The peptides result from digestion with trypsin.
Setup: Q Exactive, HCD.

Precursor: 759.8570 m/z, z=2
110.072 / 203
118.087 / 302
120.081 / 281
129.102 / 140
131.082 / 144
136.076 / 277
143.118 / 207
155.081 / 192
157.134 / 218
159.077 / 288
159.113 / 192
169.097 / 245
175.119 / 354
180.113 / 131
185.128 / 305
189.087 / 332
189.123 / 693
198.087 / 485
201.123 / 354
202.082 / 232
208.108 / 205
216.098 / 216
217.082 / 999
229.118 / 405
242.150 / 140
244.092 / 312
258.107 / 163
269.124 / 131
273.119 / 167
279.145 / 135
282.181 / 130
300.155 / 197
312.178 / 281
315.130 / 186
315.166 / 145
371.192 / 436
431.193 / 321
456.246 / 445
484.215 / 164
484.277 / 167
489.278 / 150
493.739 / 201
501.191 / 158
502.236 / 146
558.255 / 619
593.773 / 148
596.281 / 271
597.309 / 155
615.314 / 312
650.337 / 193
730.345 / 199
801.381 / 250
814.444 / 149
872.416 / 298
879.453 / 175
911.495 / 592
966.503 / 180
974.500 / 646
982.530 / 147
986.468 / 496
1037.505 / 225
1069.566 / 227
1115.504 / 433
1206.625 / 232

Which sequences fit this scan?
LAGELMDAANEAGSAV
Estimated confidence: almost certain

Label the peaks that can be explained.
y1	118.087
y2	189.123
b2	185.128
b3	242.150
b4	371.192
b5	484.277
b6	615.314
b7	730.345
b8	801.381
b9	872.416
b10	986.468
b11	1115.504
y4-H2O	315.166
b6-H2O	597.309
a2	157.134
internal AGS-H2O	198.087
internal AGS	216.098
internal AGE	258.107
internal GEL	300.155
internal ANE	315.130
internal GELM	431.193

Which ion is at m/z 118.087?
m/z 118.087 is assigned as y1, that is, the last residue (V), charge 1+.

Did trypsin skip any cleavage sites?
No, none.

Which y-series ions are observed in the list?
y1 and y2.

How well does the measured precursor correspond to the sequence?
Error in ppm: -2.5 (calculated m/z 759.8589).